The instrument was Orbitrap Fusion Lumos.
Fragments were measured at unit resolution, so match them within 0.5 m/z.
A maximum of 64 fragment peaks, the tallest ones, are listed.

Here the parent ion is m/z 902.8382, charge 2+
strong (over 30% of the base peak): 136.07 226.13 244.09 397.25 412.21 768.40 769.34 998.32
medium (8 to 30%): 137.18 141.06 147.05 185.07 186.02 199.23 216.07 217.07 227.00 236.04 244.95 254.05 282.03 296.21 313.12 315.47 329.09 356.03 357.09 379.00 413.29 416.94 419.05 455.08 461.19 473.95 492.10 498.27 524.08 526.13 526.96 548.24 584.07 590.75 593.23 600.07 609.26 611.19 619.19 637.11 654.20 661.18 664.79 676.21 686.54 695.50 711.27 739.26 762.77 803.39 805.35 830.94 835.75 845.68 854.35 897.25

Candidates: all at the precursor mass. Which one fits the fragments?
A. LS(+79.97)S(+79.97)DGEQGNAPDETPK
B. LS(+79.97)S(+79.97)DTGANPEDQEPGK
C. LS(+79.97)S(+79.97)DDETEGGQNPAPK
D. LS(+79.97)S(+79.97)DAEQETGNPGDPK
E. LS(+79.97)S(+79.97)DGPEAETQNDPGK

Answer: C
Matching b and y ions: 6 for A, 2 for B, 11 for C, 3 for D and 3 for E.

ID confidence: 85%
Also possible: LS(+79.97)SDDET(+79.97)EGGQNPAPK (prob. 10%)
Fragment matches under the best match:
  147.05 y1
  226.13 y2-H2O
  244.09 y2
  412.21 y4
  413.29 y4 isotope
  526.13 y5
  654.20 y6
  711.27 y7
  762.77 y14++
  768.40 y8
  897.25 y9
  998.32 y10